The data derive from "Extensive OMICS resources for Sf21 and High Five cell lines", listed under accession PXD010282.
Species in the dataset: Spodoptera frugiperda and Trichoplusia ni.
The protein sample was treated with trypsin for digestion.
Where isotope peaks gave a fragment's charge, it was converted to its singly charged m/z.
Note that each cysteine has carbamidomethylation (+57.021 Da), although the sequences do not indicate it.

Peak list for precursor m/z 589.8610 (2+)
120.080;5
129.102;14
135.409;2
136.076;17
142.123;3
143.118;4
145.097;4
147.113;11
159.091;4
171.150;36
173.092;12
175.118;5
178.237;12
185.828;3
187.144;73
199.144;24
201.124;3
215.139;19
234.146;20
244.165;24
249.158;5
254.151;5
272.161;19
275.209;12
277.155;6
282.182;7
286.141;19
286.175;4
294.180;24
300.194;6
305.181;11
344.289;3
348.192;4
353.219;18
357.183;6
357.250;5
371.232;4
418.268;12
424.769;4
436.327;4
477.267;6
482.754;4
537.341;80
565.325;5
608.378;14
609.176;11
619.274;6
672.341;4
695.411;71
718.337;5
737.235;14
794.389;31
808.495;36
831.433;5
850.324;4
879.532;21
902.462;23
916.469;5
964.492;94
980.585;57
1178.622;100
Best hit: VVTAISAPPVPK
Chance of being right: 99%
Elemental formula: C55H95N13O15; Precursor error: +0.3 ppm; Bonds covered: 8 of 11; Organism: Trichoplusia ni; Neutral mass: 1177.707 Da; Stretches of unproven order: P8-V10
Peak identities:
  147.11 y1
  244.17 y2
  537.34 y5
  608.38 y6
  695.41 y7
  808.50 y8
  879.53 y9
  980.59 y10
  199.14 b2
  300.19 b3
  371.23 b4
  129.10 y1-H2O
  282.18 b3-H2O
  353.22 b4-H2O
  171.15 a2
  254.15 int(VTA-H2O)
  272.16 int(VTA)
  286.18 int(TAI)
  294.18 int(PPV)